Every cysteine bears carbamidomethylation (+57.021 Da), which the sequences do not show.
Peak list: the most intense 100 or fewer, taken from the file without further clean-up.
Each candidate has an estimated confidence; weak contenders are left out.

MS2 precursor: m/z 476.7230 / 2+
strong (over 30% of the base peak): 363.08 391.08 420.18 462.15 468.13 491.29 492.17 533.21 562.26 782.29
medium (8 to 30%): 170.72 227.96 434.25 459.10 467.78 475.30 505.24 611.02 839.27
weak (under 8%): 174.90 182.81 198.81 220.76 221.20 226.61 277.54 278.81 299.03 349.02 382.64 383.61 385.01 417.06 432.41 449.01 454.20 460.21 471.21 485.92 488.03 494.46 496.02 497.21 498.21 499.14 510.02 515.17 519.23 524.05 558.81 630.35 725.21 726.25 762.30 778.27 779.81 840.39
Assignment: LGGYAANMR
Posterior probability: 0.99
Competing matches: nothing close
Chemical formula: C40H65N13O12S | Source protein: QmoB: predicted quinone interacting membrane bound oxidoreductase, subunit B (qmoB, K0NFV0) | Species: Desulfobacula toluolica | Residues the ladder does not order: N7-M8
Matched peaks: y1 at 174.90, y3 at 420.18, y4 at 491.29, y5 at 562.26, y6 at 725.21, y6^2 at 363.08, y7 at 782.29, y8 at 839.27, b2 at 170.72, b3 at 227.96, b4 at 391.08, b5 at 462.15, b6 at 533.21, b8 at 778.27, b6-H2O at 515.17, a5 at 434.25, a6 at 505.24, parent-H2O^2 at 468.13, y6 13C at 726.25, y8 13C at 840.39

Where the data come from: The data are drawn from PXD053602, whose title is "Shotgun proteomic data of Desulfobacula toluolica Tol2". Species sampled: Desulfobacula toluolica Tol2. Sample conditions: strain: Tol2; material: cells. The sample was digested using trypsin. Acquisition instrument: Bruker Daltonics amaZon series. MS2 resolution: low (0.5 m/z tolerance).